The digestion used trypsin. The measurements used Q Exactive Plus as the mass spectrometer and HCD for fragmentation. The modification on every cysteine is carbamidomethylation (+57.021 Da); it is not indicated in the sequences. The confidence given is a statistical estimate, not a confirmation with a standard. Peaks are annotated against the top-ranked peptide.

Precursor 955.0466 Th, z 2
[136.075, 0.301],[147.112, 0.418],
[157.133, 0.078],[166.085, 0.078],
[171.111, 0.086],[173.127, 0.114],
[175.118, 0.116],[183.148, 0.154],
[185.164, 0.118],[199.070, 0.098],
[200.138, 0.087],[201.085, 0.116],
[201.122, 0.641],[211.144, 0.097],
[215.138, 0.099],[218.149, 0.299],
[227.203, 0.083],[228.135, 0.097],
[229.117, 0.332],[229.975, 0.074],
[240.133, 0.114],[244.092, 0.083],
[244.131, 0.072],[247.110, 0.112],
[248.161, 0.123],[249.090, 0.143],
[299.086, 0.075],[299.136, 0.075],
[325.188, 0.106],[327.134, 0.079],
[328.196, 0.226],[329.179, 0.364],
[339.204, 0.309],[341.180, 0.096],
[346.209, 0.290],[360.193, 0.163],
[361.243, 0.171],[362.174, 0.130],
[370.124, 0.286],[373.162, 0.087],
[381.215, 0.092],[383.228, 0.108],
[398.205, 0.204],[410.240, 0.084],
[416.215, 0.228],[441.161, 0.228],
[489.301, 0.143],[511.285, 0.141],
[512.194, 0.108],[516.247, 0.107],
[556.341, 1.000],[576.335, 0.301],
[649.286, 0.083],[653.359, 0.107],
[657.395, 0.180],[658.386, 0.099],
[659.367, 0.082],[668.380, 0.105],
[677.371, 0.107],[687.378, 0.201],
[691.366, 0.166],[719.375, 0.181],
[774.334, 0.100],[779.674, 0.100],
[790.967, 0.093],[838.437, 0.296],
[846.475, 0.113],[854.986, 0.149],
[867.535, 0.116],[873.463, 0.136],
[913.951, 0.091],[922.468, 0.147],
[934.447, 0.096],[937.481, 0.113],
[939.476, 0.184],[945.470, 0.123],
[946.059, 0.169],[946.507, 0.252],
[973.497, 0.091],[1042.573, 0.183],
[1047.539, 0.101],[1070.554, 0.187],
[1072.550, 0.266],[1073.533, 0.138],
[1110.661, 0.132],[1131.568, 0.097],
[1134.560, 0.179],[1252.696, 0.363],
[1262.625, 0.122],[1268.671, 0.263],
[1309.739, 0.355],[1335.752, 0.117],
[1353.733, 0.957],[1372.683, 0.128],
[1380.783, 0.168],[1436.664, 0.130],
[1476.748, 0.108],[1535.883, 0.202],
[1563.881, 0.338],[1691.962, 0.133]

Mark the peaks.
147.112	y1 +K
218.149	y2 +A
346.209	y3 +Q
556.341	y5 +PL
657.395	y6 +T
867.535	y8 +PL
1110.661	y10 +RS
1309.739	y12 +AQ
1380.783	y13 +A
790.967	y15^2 +SL
854.986	y16^2 +Q
201.122	b2 +SL
329.179	b3 +Q
416.215	b4 +S
1042.573	b10
1252.696	b12 +PL
1353.733	b13 +T
677.371	b13^2
1563.881	b15 +PL
1691.962	b16 +Q
846.475	b16^2
200.138	y2-18
328.196	y3-18
398.205	b4-18
511.285	b5-18
653.359	b7-18
1335.752	b13-18
668.380	b13-18^2
173.127	a2
1535.883	a15
946.059	prec-18^2
183.148	internal-PL-28
211.144	internal-PL
215.138	internal-LT
339.204	internal-PLQ
410.240	internal-PLQA

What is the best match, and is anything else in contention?
SLQSLAAQRSPLTPLQAK (very high, 99%)